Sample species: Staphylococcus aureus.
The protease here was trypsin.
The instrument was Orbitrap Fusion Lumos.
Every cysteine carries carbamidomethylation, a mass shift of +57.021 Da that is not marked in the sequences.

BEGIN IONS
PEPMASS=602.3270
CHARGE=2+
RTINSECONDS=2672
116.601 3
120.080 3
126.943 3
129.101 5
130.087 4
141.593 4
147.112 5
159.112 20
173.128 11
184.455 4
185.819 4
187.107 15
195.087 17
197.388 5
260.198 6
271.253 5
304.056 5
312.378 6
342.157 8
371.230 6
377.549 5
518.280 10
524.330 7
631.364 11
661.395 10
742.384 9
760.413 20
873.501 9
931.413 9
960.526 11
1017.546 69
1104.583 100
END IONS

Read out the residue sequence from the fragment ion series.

For the precursor at m/z 602.3270 in charge state 2+, the neutral mass is 1202.639 Da.

We read the y series from the C-terminus, starting from water plus a proton (19.018):
y1 147.112: +128.094 = K
y2 260.198: +113.086 = L/I
y4 518.280: +258.082 = a gap consistent with E + E
y5 631.364: +113.084 = L/I
y6 760.413: +129.049 = E
y7 873.501: +113.088 = L/I
y8 960.526: +87.025 = S
y9 1017.546: +57.020 = G
y10 1104.583: +87.037 = S
From the final y ion to the full peptide (MH+): 99.06 = V

So far the sequence reads VSGSLEL<gap 258.082>LK, with masses in place of the unread parts. Mass does not tell L from I, so L stands for either.

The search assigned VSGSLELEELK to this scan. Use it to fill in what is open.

The gap of 258.082 is EE, calculated 258.085.
Its calculated mass is 1202.639 Da, and the precursor gives 1202.639.

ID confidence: secure, 99%
Explained peaks: 129.101 y1-H2O | 130.087 y1-NH3 | 147.112 y1 | 159.112 a2 | 187.107 b2 | 260.198 y2 | 371.230 y3-H2O | 518.280 y4 | 631.364 y5 | 742.384 y6-H2O | 760.413 y6 | 873.501 y7 | 960.526 y8 | 1017.546 y9 | 1104.583 y10